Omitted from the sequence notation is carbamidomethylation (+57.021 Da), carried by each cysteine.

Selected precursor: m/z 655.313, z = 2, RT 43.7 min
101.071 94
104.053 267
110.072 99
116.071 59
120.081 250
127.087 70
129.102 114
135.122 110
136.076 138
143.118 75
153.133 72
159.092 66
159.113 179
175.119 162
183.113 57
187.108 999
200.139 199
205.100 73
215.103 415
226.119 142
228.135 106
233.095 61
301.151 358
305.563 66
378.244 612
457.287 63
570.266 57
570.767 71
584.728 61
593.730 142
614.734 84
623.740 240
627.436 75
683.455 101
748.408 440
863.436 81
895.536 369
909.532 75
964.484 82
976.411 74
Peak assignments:
153.133,y1
378.244,y3
748.408,y6
863.436,y7
964.484,y8
215.103,b2
135.122,y1-H2O
187.108,a2
205.100,int MT-CO
226.119,int PQ
233.095,int MT
101.071,immonium Q
104.053,immonium M
159.092,immonium W
Possible sequences:
1. DVMTDPSWPQK(+6) (confidence 0.99)
Mods: a heavy SILAC label on K11
Monoisotopic mass: 1308.6116 Da
Intensity explained: 51%
Bonds covered: 6 of 10
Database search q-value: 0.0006
From protein: Collagen alpha-1(XV) chain (Col15a1, O35206)
Residues: 1290-1300
Taxon: Mus musculus
Observed mass: 1308.611 Da
Residues whose order the peaks leave open: D1-V2, P6-W8, P9-Q10

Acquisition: The material is from Mus musculus. The proteins underwent trypsin digestion. Fragmentation: HCD.